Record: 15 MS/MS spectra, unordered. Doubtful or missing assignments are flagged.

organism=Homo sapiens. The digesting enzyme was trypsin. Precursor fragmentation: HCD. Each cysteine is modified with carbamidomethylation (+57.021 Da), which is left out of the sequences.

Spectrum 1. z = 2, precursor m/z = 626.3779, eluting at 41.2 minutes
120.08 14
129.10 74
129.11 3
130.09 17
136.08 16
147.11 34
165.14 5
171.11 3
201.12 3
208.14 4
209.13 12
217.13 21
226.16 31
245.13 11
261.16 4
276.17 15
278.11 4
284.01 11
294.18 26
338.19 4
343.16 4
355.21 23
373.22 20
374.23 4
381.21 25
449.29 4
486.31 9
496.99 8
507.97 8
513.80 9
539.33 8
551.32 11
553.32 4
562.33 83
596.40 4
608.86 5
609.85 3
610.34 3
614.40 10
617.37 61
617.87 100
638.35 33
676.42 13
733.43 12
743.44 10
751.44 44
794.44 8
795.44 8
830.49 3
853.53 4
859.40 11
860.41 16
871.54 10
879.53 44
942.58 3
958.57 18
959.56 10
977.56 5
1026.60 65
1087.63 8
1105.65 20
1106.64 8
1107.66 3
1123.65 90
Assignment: KPFKLSGLSFK
Estimated confidence: 99%
Annotation: imm(F) at 120.08; y1-H2O at 129.10; y1-NH3 at 130.09; y1 at 147.11; internal GL at 171.11; internal LS at 201.12; b2-H2O at 208.14; b2-NH3 at 209.13; internal PF-CO at 217.13; b2 at 226.16; internal PF at 245.13; y2-H2O at 276.17; y2 at 294.18; b3-H2O at 355.21; b3 at 373.22; y3 at 381.21; internal PFKL at 486.31; y9(2+) at 513.80; y5 at 551.32; b10(2+) at 553.32; y10(2+) at 562.33; b5-H2O at 596.40; b5 at 614.40; p-H2O(2+) at 617.37; p-NH3(2+) at 617.87; y6 at 638.35; y7-H2O at 733.43; y7 at 751.44; b8-H2O at 853.53; b8 at 871.54; y8 at 879.53; b9 at 958.57; y9 at 1026.60; b10-H2O at 1087.63; y10 at 1123.65

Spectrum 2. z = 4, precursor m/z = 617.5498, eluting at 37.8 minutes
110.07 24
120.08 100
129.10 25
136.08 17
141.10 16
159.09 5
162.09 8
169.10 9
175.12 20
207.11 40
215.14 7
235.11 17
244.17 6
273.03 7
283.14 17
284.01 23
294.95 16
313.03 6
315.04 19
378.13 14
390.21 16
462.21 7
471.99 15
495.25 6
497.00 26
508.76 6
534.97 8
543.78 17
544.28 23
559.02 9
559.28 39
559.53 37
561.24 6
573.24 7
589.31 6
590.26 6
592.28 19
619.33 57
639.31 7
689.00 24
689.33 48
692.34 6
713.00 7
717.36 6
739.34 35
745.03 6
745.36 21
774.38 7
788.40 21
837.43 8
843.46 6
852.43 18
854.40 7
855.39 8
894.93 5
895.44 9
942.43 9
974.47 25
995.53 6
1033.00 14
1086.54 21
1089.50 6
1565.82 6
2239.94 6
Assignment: FSPANYDQAHLHPHLFSDQSR
Estimated confidence: 90%
Annotation: imm(H) at 110.07; imm(F) at 120.08; imm(Y) at 136.08; y1 at 175.12; a2 at 207.11; b2 at 235.11; internal PAN at 283.14; y3 at 390.21; y8(2+) at 495.25; y9(2+) at 543.78; y9(2+) M+1 at 544.28; y19(4+) at 559.02; y5 at 592.28; y17(3+) at 689.00; y17(3+) M+1 at 689.33; y6 at 739.34; y19(3+) at 745.03; y7 at 852.43; y17(2+) at 1033.00; y9 at 1086.54

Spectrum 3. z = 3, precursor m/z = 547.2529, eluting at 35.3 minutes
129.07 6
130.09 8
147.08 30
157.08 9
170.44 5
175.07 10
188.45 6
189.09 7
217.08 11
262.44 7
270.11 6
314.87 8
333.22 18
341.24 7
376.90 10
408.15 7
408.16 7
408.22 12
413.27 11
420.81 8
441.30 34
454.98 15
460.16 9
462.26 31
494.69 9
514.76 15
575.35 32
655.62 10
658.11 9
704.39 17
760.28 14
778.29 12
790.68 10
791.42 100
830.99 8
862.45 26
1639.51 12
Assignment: SSDTSGNEASEIESVK
Estimated confidence: 90%
Annotation: y1-NH3 at 130.09; a2 at 147.08; b2 at 175.07; internal TS at 189.09; internal DT at 217.08; y3 at 333.22; y4 at 462.26; y5 at 575.35; y6 at 704.39; b8-H2O at 760.28; b8 at 778.29; y7 at 791.42; y8 at 862.45

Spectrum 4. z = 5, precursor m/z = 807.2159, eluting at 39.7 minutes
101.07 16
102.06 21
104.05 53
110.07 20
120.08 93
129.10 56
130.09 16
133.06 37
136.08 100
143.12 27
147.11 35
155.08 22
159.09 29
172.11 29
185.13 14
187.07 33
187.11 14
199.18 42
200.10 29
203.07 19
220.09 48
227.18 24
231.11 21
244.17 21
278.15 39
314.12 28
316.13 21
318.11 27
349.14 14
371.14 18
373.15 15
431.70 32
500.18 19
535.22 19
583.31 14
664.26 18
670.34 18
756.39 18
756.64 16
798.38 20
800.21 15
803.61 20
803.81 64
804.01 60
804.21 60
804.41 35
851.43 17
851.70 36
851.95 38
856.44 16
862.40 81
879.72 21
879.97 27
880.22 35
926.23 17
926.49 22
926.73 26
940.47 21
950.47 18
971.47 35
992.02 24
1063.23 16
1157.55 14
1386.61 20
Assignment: QAMGELSELSFHYLIMAKGVIVRSGTHTLPVESGDMK
Estimated confidence: 60%
Not ruled out: other [40%]
Annotation: a1 at 101.07; imm(E) at 102.06; imm(M) at 104.05; imm(H) at 110.07; imm(F) at 120.08; y1-H2O at 129.10; y1-NH3 at 130.09; imm(Y) at 136.08; y1 at 147.11; a2 at 172.11; b2 at 200.10; y2 at 278.15; b3-NH3 at 314.12; internal MGE at 318.11; b4-NH3 at 371.14; y8(2+) at 431.70; b5-NH3 at 500.18; p-H2O(5+) at 803.61; p-NH3(5+) at 803.81; p-NH3(5+) M+1 at 804.01; p-NH3(5+) M+2 at 804.21; p-NH3(5+) M+3 at 804.41; y8 at 862.40; y19(2+) at 992.02

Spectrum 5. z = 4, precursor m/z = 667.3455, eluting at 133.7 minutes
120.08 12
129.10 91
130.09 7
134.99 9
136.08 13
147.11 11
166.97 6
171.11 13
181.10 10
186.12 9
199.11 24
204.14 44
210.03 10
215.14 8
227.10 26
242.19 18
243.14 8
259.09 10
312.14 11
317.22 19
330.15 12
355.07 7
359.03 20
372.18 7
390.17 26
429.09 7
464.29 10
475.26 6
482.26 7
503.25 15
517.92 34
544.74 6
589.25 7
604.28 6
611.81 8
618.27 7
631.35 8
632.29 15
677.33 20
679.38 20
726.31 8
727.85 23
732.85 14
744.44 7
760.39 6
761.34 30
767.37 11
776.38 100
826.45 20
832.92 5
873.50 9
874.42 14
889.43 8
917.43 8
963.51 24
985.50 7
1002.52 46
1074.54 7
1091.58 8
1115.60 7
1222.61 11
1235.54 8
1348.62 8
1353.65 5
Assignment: LKPEYLEELPTMMQHFSQFLGK
Estimated confidence: 99%
Annotation: imm(F) at 120.08; y1-H2O at 129.10; y1-NH3 at 130.09; imm(Y) at 136.08; y1 at 147.11; internal LG at 171.11; internal PT-H2O at 181.10; y2-H2O at 186.12; internal PT at 199.11; y2 at 204.14; internal LE-CO at 215.14; internal PE at 227.10; b2 at 242.19; internal LE at 243.14; internal EE at 259.09; internal PTM-H2O at 312.14; y3 at 317.22; internal PTM at 330.15; internal LEE at 372.18; internal PEY at 390.17; y4 at 464.29; y8(2+) at 482.26; internal PEYL at 503.25; y13(3+) at 517.92; internal PTMMQ at 589.25; y10(2+) at 611.81; b5 at 631.35; internal PEYLE at 632.29; y11(2+) at 677.33; y6 at 679.38; internal PTMMQH at 726.31; y12(2+) at 727.85; b6 at 744.44; internal PEYLEE at 761.34; y13-H2O(2+) at 767.37; y13(2+) at 776.38; y7 at 826.45; y14(2+) at 832.92; y8 at 963.51; b8-NH3 at 985.50; b8 at 1002.52; y9-NH3 at 1074.54; y9 at 1091.58; b9 at 1115.60; y10 at 1222.61; y11 at 1353.65

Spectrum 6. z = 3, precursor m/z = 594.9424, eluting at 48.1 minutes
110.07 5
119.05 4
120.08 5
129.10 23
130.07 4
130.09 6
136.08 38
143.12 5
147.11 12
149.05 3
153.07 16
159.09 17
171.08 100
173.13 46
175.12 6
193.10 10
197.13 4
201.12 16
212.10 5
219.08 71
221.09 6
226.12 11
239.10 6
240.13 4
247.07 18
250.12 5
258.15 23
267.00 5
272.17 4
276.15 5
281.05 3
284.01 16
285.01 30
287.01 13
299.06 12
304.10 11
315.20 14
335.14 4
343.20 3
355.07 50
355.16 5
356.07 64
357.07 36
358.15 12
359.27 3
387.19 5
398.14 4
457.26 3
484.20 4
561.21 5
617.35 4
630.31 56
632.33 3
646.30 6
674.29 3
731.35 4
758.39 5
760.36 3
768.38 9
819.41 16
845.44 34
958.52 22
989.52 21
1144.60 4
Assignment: DMGYGNWISKPQEEK isolated at M+1
Estimated confidence: 90%
Annotation: y1-H2O at 129.10; y1-NH3 at 130.09; imm(Y) at 136.08; y1 at 147.11; imm(W) at 159.09; a2 at 219.08; b2 at 247.07; y2-H2O at 258.15; y2 at 276.15; b3 at 304.10; internal PQE at 355.16; internal GNW at 358.15; y3-H2O at 387.19; internal PQEE at 484.20; y5 at 630.31; y12-NH3(2+) at 731.35; y13(2+) at 768.38; y7 at 845.44; y8 at 958.52; y9 at 1144.60

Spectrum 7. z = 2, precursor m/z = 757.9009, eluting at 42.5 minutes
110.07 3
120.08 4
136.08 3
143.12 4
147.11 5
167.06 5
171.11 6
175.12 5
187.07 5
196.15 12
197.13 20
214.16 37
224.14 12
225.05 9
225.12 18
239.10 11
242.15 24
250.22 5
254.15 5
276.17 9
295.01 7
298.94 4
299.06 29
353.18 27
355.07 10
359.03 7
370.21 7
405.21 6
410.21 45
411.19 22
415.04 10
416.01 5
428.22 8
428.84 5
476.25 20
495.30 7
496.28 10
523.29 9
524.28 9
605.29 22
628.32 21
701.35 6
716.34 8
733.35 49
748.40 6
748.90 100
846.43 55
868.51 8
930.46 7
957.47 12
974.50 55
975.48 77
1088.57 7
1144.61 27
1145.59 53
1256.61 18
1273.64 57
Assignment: QLQ(deam)GIQIQEAETR
Estimated confidence: 75%
Not ruled out: QLQGIQ(deam)IQEAETR [25%]
Localization is not certain.
Annotation (top candidate): internal GI-CO at 143.12; internal GI at 171.11; y1 at 175.12; internal Q(deam)G at 187.07; a2 at 214.16; b2-H2O at 224.14; b2-NH3 at 225.12; b2 at 242.15; y2 at 276.17; b3-H2O at 353.18; y3 at 405.21; b4-H2O at 410.21; b4-NH3 at 411.19; b4 at 428.22; y4 at 476.25; b5-H2O at 523.29; y5 at 605.29; y11-H2O(2+) at 628.32; y6 at 733.35; p-H2O(2+) at 748.90; y7 at 846.43; y8-NH3 at 957.47; y8 at 974.50; y10 at 1144.61; y11-NH3 at 1256.61; y11 at 1273.64

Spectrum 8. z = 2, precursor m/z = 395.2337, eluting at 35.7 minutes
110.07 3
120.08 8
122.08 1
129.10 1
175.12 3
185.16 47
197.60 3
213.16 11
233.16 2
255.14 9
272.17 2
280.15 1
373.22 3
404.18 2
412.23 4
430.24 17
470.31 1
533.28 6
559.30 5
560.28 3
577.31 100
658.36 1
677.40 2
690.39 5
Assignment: VIFGTPR
Estimated confidence: 99%
Annotation: imm(F) at 120.08; y1 at 175.12; a2 at 185.16; b2 at 213.16; y2-NH3 at 255.14; y2 at 272.17; y5-H2O(2+) at 280.15; y3 at 373.22; y4-H2O at 412.23; y4 at 430.24; y5-H2O at 559.30; y5-NH3 at 560.28; y5 at 577.31; y6 at 690.39

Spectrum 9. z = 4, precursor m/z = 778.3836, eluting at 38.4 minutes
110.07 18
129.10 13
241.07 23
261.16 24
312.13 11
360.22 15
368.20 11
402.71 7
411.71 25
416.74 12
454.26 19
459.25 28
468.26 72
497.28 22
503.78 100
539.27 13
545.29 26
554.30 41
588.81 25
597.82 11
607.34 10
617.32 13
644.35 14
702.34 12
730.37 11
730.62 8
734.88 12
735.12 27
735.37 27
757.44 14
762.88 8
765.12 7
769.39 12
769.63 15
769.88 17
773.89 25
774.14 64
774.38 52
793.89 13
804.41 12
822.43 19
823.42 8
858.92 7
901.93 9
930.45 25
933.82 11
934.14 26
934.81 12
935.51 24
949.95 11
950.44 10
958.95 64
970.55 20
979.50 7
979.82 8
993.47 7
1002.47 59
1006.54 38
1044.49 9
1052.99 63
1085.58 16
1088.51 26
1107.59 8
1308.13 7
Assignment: SSHARPVSLATSGGSEEEDKDGGVLFHVNK
Estimated confidence: 99%
Annotation: imm(H) at 110.07; y1-H2O at 129.10; y2 at 261.16; b3 at 312.13; y3 at 360.22; b7(2+) at 368.20; b8-H2O(2+) at 402.71; b8(2+) at 411.71; b9-H2O(2+) at 459.25; b9(2+) at 468.26; y4 at 497.28; b10(2+) at 503.78; b5 at 539.27; b11-H2O(2+) at 545.29; b11(2+) at 554.30; b12-H2O(2+) at 588.81; b12(2+) at 597.82; y11(2+) at 607.34; b13-H2O(2+) at 617.32; y5 at 644.35; y20(3+) at 702.34; y6 at 757.44; b16(2+) at 762.88; p-H2O(4+) at 773.89; p-NH3(4+) at 774.14; p-NH3(4+) M+1 at 774.38; y14(2+) at 793.89; b8-H2O at 804.41; b8 at 822.43; y16(2+) at 901.93; y17(2+) at 930.45; b9 at 935.51; y18-H2O(2+) at 949.95; y18-NH3(2+) at 950.44; y18(2+) at 958.95; y9 at 970.55; y28(3+) at 979.50; y19-H2O(2+) at 993.47; y19(2+) at 1002.47; b10 at 1006.54; y20-NH3(2+) at 1044.49; y20(2+) at 1052.99; y10 at 1085.58; y21(2+) at 1088.51; b11 at 1107.59

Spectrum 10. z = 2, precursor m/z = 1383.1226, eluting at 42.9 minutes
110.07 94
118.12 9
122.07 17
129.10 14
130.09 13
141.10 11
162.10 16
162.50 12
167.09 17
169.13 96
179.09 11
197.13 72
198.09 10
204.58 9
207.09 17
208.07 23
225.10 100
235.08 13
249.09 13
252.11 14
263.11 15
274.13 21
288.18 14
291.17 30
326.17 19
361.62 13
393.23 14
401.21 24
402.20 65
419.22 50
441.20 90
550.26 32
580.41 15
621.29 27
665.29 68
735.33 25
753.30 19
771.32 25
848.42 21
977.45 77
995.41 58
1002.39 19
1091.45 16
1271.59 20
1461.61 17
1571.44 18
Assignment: SHPVEDGGTDNPAFNHIELNSDQSGK
Estimated confidence: 90%
Annotation: imm(H) at 110.07; y1-H2O at 129.10; y1-NH3 at 130.09; internal PV-CO at 169.13; internal PV at 197.13; b2-H2O at 207.09; b2 at 225.10; internal NH at 252.11; y3 at 291.17; internal PVE at 326.17; y4-H2O at 401.21; y4-NH3 at 402.20; y4 at 419.22; internal PVED at 441.20; b5 at 550.26; y6 at 621.29; b6 at 665.29; y7 at 735.33; y9 at 977.45; b10 at 995.41

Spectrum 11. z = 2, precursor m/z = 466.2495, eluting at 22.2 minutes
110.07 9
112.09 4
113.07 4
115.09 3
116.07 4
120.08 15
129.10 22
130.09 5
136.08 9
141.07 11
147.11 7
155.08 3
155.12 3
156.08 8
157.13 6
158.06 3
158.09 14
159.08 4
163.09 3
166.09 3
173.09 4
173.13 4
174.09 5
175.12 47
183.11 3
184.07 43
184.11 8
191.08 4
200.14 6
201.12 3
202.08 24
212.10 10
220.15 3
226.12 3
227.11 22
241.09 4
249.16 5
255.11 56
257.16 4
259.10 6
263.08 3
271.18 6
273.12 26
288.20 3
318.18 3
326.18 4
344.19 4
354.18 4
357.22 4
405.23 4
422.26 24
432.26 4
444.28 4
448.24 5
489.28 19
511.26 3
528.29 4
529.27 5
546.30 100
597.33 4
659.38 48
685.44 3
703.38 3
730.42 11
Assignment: (carb)-GTALGGGSIR
Estimated confidence: 99%
Annotation: imm(R-NH3) at 112.09; internal TA-H2O at 155.08; y1-NH3 at 158.09; internal TA at 173.09; internal SI-CO at 173.13; a2 at 174.09; y1 at 175.12; internal SI-H2O at 183.11; b2-H2O at 184.07; internal SI at 201.12; b2 at 202.08; b3-H2O at 255.11; internal GGGS at 259.10; y2-NH3 at 271.18; b3 at 273.12; y2 at 288.20; y3-H2O at 357.22; y4 at 432.26; y5 at 489.28; y6-H2O at 528.29; y6-NH3 at 529.27; y6 at 546.30; y7 at 659.38; y8 at 730.42

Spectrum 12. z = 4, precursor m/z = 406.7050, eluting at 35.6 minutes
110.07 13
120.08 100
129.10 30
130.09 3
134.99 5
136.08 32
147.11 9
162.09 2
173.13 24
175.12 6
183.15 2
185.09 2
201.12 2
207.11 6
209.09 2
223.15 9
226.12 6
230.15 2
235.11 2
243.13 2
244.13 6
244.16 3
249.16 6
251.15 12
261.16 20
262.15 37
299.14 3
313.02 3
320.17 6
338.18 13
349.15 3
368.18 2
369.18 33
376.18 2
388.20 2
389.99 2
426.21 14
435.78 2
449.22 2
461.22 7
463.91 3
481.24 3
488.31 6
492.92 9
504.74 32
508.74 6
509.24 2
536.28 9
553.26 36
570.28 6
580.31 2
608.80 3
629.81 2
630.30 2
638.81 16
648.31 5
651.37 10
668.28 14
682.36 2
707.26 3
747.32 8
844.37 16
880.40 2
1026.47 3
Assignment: FSIHIETKYEDNK
Estimated confidence: 99%
Annotation: imm(H) at 110.07; imm(F) at 120.08; y1-H2O at 129.10; y1-NH3 at 130.09; imm(Y) at 136.08; y1 at 147.11; internal SI-CO at 173.13; internal SI at 201.12; a2 at 207.11; internal IH-CO at 223.15; internal TK at 230.15; b2 at 235.11; internal IE at 243.13; y2-NH3 at 244.13; internal IH at 251.15; y2 at 261.16; internal SIH-H2O at 320.17; internal SIH at 338.18; y3 at 376.18; y10(3+) at 426.21; y7(2+) at 449.22; y11(3+) at 463.91; internal HIET at 481.24; y12(3+) at 492.92; y8-H2O(2+) at 504.74; y9(2+) at 570.28; y10-H2O(2+) at 629.81; y10-NH3(2+) at 630.30; y10(2+) at 638.81; y5 at 668.28; y7-NH3 at 880.40; y8 at 1026.47

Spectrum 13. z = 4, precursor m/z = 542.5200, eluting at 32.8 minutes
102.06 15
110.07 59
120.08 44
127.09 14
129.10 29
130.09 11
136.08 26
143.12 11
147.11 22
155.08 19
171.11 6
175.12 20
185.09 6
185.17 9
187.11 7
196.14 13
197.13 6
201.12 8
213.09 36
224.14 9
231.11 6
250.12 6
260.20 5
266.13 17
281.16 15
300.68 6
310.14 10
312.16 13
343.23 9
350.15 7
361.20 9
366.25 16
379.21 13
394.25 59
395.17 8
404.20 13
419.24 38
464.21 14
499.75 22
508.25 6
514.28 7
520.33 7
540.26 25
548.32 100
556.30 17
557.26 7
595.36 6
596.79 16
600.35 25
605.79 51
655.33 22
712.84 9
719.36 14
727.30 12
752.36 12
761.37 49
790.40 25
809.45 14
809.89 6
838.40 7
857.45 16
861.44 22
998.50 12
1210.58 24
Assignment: (pyro)-QLGLPGPPDVPDHAAYHPFR
Estimated confidence: 90%
Annotation: imm(H) at 110.07; imm(F) at 120.08; internal PG-CO at 127.09; imm(Y) at 136.08; internal LG-CO at 143.12; internal PG at 155.08; internal LG at 171.11; y1 at 175.12; internal PD-CO at 185.09; a2 at 197.13; internal PD at 213.09; internal PPD at 310.14; internal PDV at 312.16; internal PDH at 350.15; internal DHAA at 395.17; y10(3+) at 404.20; y3 at 419.24; internal PGPPD at 464.21; y8(2+) at 499.75; y14(3+) at 540.26; y4 at 556.30; y9(2+) at 557.26; y10-H2O(2+) at 596.79; y10(2+) at 605.79; y11(2+) at 655.33; y12(2+) at 712.84; y5 at 719.36; y13-H2O(2+) at 752.36; y13(2+) at 761.37; y6 at 790.40; y14(2+) at 809.89; y15(2+) at 838.40; y7 at 861.44; y8 at 998.50; y10 at 1210.58

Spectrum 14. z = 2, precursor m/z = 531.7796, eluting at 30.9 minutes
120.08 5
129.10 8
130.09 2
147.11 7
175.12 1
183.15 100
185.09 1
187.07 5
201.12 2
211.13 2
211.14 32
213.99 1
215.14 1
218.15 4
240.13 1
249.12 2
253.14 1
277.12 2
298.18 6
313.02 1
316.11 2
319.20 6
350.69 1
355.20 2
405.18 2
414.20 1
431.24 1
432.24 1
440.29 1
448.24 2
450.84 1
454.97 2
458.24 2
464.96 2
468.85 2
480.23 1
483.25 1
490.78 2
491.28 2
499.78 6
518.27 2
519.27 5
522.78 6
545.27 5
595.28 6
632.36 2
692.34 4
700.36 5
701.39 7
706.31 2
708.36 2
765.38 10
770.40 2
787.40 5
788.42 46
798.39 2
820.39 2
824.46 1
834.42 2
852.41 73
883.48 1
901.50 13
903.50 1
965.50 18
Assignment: PLSGLM(ox)ETAK
Estimated confidence: 99%
Annotation: y1-H2O at 129.10; y1-NH3 at 130.09; y1 at 147.11; a2 at 183.15; y2-NH3 at 201.12; b2 at 211.14; y2 at 218.15; b3 at 298.18; y3 at 319.20; b4 at 355.20; internal SGLM(ox) at 405.18; y4 at 448.24; y9(2+) at 483.25; p-CH4SO(2+) at 499.78; p-H2O(2+) at 522.78; y5 at 595.28; y7-CH4SO at 701.39; y6 at 708.36; y7 at 765.38; y8-CH4SO at 788.42; y8 at 852.41; y9-CH4SO at 901.50; y9 at 965.50

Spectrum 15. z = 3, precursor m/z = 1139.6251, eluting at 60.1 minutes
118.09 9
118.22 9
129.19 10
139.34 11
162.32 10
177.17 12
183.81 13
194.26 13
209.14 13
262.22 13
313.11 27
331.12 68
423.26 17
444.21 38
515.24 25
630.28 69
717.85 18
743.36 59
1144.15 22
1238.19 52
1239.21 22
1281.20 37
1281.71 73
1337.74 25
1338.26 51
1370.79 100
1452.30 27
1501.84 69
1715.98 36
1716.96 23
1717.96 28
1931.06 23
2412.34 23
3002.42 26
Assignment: DSQIADILSTSGTVVTITIMPAFIFEHIIKR
Estimated confidence: 90%
Annotation: b3-H2O at 313.11; b3 at 331.12; b4 at 444.21; b5 at 515.24; b6 at 630.28; b7 at 743.36; y23(2+) at 1281.20; y24(2+) at 1337.74; y11 at 1370.79; y12 at 1501.84; y14 at 1715.98